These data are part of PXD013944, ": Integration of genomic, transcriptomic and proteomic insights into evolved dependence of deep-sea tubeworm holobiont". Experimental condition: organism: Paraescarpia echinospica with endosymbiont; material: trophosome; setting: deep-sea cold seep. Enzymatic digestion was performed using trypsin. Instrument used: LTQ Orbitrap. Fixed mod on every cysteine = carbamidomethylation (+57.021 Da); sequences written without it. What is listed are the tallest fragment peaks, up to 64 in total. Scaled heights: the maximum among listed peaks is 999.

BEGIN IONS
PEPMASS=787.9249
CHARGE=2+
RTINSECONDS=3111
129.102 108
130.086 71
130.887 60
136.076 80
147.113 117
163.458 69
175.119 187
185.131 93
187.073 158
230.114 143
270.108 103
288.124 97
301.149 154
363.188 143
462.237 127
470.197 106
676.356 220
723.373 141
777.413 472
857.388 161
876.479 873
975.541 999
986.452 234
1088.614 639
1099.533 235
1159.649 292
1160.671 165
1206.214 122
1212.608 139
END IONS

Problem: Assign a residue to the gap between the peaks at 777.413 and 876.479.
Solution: The distance between the peaks is 99.066, which fits the residue mass of valine (V), 99.068.

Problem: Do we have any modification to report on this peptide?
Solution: No, there is none to report.

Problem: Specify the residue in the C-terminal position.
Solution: R = arginine.

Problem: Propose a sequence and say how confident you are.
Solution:
  GETQALVVTTLGTER - 0.99

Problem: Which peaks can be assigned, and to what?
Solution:
| m/z | ion |
|---|---|
| 175.12 | y(1) |
| 185.13 | internal AL |
| 187.07 | b(2) |
| 230.11 | internal TQ |
| 270.11 | b(3)-H2O |
| 288.12 | b(3) |
| 301.15 | internal TQA |
| 462.24 | y(4) |
| 470.20 | b(5)-NH3 |
| 676.36 | y(6) |
| 777.41 | y(7) |
| 876.48 | y(8) |
| 975.54 | y(9) |
| 1088.61 | y(10) |
| 1159.65 | y(11) |

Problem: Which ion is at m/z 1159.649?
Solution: m/z 1159.649 is y(11): the last 11 residues (ALVVTTLGTER), charge 1+.